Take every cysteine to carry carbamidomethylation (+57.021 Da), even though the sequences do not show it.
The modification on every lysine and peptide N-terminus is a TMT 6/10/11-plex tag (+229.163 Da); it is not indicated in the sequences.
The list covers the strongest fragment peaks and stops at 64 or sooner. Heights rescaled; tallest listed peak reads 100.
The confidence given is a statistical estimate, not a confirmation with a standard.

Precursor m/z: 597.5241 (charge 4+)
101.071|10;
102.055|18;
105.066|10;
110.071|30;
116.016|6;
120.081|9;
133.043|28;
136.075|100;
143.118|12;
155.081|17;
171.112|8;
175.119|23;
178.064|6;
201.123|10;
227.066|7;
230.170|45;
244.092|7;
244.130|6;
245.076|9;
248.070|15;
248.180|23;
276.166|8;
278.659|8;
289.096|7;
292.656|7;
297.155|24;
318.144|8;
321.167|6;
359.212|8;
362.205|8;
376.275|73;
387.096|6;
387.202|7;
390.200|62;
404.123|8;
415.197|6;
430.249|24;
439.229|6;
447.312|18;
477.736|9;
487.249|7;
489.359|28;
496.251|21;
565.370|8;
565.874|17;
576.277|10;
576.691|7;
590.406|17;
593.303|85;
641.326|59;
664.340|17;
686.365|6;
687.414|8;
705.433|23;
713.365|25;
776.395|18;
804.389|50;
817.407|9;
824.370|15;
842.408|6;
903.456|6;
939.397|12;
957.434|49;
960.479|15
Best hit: CPPGYVGLSCQDCAPGYTR
Conf.: very strong
Explained intensity: 59%
Bonds covered: 14 of 18
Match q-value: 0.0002
Protein: Basement membrane-specific heparan sulfate proteoglycan core protein (Hspg2, Q05793)
Organism: Mus musculus
Observed mass: 2386.067 Da
Fragment ions: immonium Y = 136.08, y5+ = 593.30, b1+ = 390.20, b4+ = 641.33, b5+ = 804.39, whole tag = 230.17, immonium C(cam) = 133.04, y5++ = 297.16, y1+ = 175.12, y4+ = 496.25, a5+ = 776.40, PG internal = 155.08, y6+ = 664.34, y7+ = 824.37, SC internal = 248.07, b7+ = 960.48, y8+ = 939.40, GL-CO internal = 143.12, immonium Q = 101.07, LS internal = 201.12, y5-NH3+ = 576.28, GL internal = 171.11, a1+ = 362.21, PGY internal = 318.14, y2+ = 276.17, CQD internal = 404.12, QD internal = 244.09, b2+ = 487.25, CQ internal = 289.10, b6+ = 903.46, PPGY internal = 415.20, y3+ = 439.23

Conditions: The specimen is from Mus musculus. The sample: material: primary lung fibroblasts; tmt channels: control, hypoosmotic, hyperosmotic, low temperature, high temperature (duplicates) mixed in one run. Proteins were cut into peptides with trypsin. MS/MS on Q Exactive, fragmentation by HCD.